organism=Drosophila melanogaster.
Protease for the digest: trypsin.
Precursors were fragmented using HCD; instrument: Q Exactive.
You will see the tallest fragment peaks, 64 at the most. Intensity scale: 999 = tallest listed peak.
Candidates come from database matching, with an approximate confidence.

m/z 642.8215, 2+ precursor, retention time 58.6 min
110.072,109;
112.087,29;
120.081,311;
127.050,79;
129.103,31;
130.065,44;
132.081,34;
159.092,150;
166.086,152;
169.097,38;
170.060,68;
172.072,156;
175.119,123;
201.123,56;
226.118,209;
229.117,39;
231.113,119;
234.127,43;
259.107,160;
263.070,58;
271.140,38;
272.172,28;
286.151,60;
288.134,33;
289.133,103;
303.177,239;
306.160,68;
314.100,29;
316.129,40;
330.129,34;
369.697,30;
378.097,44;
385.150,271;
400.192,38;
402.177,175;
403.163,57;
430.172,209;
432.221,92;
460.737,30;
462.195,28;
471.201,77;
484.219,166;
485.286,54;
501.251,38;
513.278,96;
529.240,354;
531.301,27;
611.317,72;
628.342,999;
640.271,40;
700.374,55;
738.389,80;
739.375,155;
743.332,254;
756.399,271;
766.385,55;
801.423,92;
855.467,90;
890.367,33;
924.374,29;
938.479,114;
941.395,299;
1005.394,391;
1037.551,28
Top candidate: (-17.03)-QFGNVQPVEQR (prob. 0.99)
Modifications: cyclisation to pyroglutamate on the N-terminus; Error: +2.0 ppm; Share of listed intensity explained: 58%
Peak assignments:
110.072,109 = ?;
112.087,29 = immonium R-NH3;
120.081,311 = immonium F;
127.050,79 = ?;
129.103,31 = ?;
130.065,44 = ?;
132.081,34 = ?;
159.092,150 = ?;
166.086,152 = ?;
169.097,38 = ?;
170.060,68 = ?;
172.072,156 = int. GN;
175.119,123 = y1+;
201.123,56 = int. VE-CO;
226.118,209 = int. QP;
229.117,39 = int. VE;
231.113,119 = a2+;
234.127,43 = ?;
259.107,160 = b2+;
263.070,58 = ?;
271.140,38 = int. GNV;
272.172,28 = ?;
286.151,60 = y2-NH3+;
288.134,33 = a3+;
289.133,103 = ?;
303.177,239 = y2+;
306.160,68 = y5-NH3++;
314.100,29 = ?;
316.129,40 = b3+;
330.129,34 = ?;
369.697,30 = y6-H2O++;
378.097,44 = ?;
385.150,271 = ?;
400.192,38 = ?;
402.177,175 = a4+;
403.163,57 = ?;
430.172,209 = b4+;
432.221,92 = y3+;
460.737,30 = ?;
462.195,28 = ?;
471.201,77 = ?;
484.219,166 = ?;
485.286,54 = ?;
501.251,38 = ?;
513.278,96 = y4-H2O+;
529.240,354 = b5+;
531.301,27 = ?;
611.317,72 = y5-NH3+;
628.342,999 = y5+;
640.271,40 = b6-NH3+;
700.374,55 = ?;
738.389,80 = y6-H2O+;
739.375,155 = y6-NH3+;
743.332,254 = ?;
756.399,271 = y6+;
766.385,55 = ?;
801.423,92 = ?;
855.467,90 = y7+;
890.367,33 = ?;
924.374,29 = ?;
938.479,114 = ?;
941.395,299 = ?;
1005.394,391 = ?;
1037.551,28 = ?